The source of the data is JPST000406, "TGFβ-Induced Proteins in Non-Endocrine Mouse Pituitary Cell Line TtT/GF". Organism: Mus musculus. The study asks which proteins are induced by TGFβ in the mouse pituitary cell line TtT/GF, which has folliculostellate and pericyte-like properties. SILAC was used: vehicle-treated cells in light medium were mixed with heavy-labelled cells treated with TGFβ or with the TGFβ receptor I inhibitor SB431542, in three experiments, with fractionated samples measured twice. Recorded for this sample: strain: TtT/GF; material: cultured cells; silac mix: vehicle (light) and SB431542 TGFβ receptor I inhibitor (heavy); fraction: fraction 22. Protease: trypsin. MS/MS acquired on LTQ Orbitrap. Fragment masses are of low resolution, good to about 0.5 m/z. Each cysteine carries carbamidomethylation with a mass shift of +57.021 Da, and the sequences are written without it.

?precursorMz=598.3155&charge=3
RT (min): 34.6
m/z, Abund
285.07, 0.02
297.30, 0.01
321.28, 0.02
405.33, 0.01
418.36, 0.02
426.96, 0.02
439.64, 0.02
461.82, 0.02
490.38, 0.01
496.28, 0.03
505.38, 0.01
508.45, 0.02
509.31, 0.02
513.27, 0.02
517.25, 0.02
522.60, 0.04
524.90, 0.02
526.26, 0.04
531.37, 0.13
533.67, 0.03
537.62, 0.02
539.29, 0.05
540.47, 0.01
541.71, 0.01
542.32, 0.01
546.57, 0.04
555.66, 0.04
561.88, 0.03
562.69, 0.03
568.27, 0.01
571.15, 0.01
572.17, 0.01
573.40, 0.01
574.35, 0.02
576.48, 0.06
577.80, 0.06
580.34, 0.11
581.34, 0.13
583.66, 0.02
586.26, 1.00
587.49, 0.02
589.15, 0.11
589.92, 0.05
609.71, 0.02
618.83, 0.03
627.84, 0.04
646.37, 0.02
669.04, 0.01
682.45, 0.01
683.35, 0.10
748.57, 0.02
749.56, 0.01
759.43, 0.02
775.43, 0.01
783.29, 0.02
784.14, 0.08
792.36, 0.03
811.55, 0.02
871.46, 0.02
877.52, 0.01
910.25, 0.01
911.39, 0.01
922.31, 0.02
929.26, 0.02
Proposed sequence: IPAHQVLYSTSGGNASGK[Label:13C(6)]
Match confidence: 0.85
Other contenders: another sequence or form (confidence 0.15)
Modified residues: a heavy SILAC label on K18 | Elemental formula: C71[13C]6H123N23O26 | Error: +2.0 ppm | Explained intensity: 10% | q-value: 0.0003 | Source protein: Myoferlin (Myof, Q69ZN7) | Order not fixed by the main ion series: I1-V6, S9-T10, S11-G12, G13-K18
Explained peaks: y8 (683.35); y6 (539.29); b12 2+ (627.84); y12 2+ (574.35); b8 2+ (461.82); y10 (871.46); b7 (759.43); y6 13C (540.47)